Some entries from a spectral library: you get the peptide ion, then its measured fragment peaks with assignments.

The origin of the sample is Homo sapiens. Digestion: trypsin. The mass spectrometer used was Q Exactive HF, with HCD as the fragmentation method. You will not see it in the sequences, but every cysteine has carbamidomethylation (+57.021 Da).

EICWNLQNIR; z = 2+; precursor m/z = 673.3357
  101.071; I=34 "imm Q"
  102.055; I=62 "a_1"
  116.017; I=37
  120.081; I=47
  129.066; I=93
  129.102; I=89
  130.065; I=63
  132.081; I=43
  133.043; I=1000 "imm C(cam)"
  136.075; I=183
  147.112; I=46
  157.097; I=71
  159.091; I=242 "imm W"
  170.117; I=61
  175.118; I=300 "y_1"
  183.075; I=68
  197.128; I=225
  200.103; I=145
  200.139; I=39 "internal-NL-CO"
  215.139; I=683 "a_2"
  221.092; I=31
  225.124; I=84 "b_2-H2O"
  226.118; I=39
  228.112; I=64
  228.134; I=46 "internal-NL"
  242.150; I=59 "internal-LQ"
  243.133; I=109 "b_2"
  256.108; I=55
  284.102; I=35
  288.203; I=86 "y_2"
  292.128; I=38
  294.145; I=53
  301.129; I=45 "internal-WN"
  313.187; I=31
  319.121; I=275 "internal-CW-CO"
  330.091; I=31
  347.117; I=105 "internal-CW"
  356.193; I=49 "internal-NLQ"
  357.158; I=34
  385.153; I=242 "b_3-H2O"
  385.218; I=46 "y_3-NH3"
  402.245; I=188 "y_3"
  403.164; I=98 "b_3"
  445.740; I=54
  446.121; I=38
  447.738; I=77
  461.160; I=67 "internal-CWN"
  471.291; I=55
  480.223; I=31
  512.295; I=36 "y_4-H2O"
  513.277; I=64 "y_4-NH3"
  530.303; I=279 "y_4"
  540.284; I=32
  585.334; I=35
  643.388; I=268 "y_5"
  740.405; I=95 "y_6-NH3"
  757.429; I=646 "y_6"
  768.399; I=54
  797.415; I=69
  894.465; I=104
  905.485; I=35
  926.476; I=51 "y_7-NH3"
  943.509; I=433 "y_7"
  1103.539; I=382 "y_8"
Probability: 0.99

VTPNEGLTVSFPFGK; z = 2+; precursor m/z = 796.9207
  110.072; I=167
  120.081; I=266 "imm F"
  128.107; I=137
  129.102; I=305 "y_1-H2O"
  130.086; I=127 "y_1-NH3"
  136.076; I=515
  141.066; I=106
  147.113; I=227 "y_1"
  159.091; I=98
  167.081; I=164
  169.134; I=145
  173.128; I=567 "a_2"
  175.119; I=150
  183.150; I=71
  184.108; I=135 "internal-PN-CO"
  195.077; I=79
  197.128; I=119
  201.123; I=306 "b_2"
  204.134; I=278 "y_2"
  207.113; I=111 "internal-SF-CO"
  212.103; I=1000 "internal-PN"
  218.151; I=114
  230.114; I=107
  234.146; I=81
  235.108; I=82 "internal-SF"
  235.144; I=107
  244.092; I=113 "internal-NE"
  263.138; I=131
  266.150; I=71
  283.103; I=79 "internal-NEG-H2O"
  284.160; I=102
  301.112; I=96 "internal-NEG"
  302.150; I=73 "internal-PFG"
  313.151; I=88 "internal-TPN"
  333.177; I=73
  341.145; I=395 "internal-PNE"
  351.204; I=109 "y_3"
  355.161; I=163
  365.184; I=85
  381.140; I=160
  393.178; I=78
  398.167; I=112 "internal-PNEG"
  408.141; I=116
  430.245; I=79 "y_4-H2O"
  448.256; I=991 "y_4"
  480.245; I=95
  483.258; I=109
  511.250; I=103 "internal-PNEGL"
  595.329; I=173 "y_5"
  620.300; I=78
  682.357; I=336 "y_6"
  696.859; I=224 "y_13^2"
  703.336; I=134
  781.426; I=175 "y_7"
  882.473; I=343 "y_8"
  1000.466; I=115
  1001.457; I=99
  1052.576; I=245 "y_10"
  1099.528; I=82
  1100.530; I=122
  1181.628; I=187 "y_11"
  1194.560; I=98
  1295.665; I=101 "y_12"
  1392.716; I=101 "y_13"
Probability: 0.99